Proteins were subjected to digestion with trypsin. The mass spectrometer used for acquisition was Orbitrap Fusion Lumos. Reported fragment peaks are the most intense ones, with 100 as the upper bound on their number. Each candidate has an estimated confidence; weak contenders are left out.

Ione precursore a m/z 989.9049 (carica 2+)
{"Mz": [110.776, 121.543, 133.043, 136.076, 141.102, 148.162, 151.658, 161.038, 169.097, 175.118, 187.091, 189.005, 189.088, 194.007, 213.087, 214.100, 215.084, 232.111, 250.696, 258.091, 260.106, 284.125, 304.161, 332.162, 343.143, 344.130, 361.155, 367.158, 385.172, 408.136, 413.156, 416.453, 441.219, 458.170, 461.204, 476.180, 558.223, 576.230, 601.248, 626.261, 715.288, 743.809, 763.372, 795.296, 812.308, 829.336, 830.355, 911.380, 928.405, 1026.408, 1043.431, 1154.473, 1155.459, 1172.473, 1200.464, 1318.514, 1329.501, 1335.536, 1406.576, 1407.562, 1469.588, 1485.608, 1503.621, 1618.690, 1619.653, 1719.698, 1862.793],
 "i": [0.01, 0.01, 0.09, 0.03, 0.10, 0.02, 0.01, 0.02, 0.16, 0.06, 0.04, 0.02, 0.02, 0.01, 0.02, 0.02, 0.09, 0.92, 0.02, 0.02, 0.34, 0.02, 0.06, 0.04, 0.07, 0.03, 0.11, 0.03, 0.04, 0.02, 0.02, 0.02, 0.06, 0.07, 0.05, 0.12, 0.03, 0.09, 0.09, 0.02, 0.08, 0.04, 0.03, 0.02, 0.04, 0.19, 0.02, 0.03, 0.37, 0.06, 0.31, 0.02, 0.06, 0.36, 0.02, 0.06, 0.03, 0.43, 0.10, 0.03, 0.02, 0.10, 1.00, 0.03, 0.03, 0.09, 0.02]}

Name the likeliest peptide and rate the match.
  C(+57.02)VTDPAYEDVNNC(+57.02)HER (99%)

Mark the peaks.
133.04 (a1+); 136.08 (Y immonium); 141.10 (internal-PA-CO); 169.10 (internal-PA); 175.12 (y1+); 213.09 (internal-DP); 232.11 (a2+); 260.11 (b2+); 284.13 (internal-DPA); 304.16 (y2+); 332.16 (internal-PAY); 343.14 (b3-H2O+); 361.16 (b3+); 385.17 (internal-TDPA); 408.14 (internal-YED); 441.22 (y3+); 458.17 (b4-H2O+); 461.20 (internal-PAYE); 476.18 (b4+); 576.23 (internal-PAYED); 601.25 (y4+); 626.26 (b6-H2O+); 715.29 (y5+); 743.81 (y12-NH3++); 812.31 (y6-NH3+); 829.34 (y6+); 911.38 (y7-NH3+); 928.41 (y7+); 1026.41 (y8-NH3+); 1043.43 (y8+); 1154.47 (y9-H2O+); 1172.47 (y9+); 1318.51 (y10-NH3+); 1335.54 (y10+); 1406.58 (y11+); 1485.61 (y12-H2O+); 1503.62 (y12+); 1719.70 (y14+)

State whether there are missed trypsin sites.
Count: 0.

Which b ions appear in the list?
b2, b3 and b4.

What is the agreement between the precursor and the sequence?
The theoretical m/z is 989.9045, which gives an error of +0.4 ppm.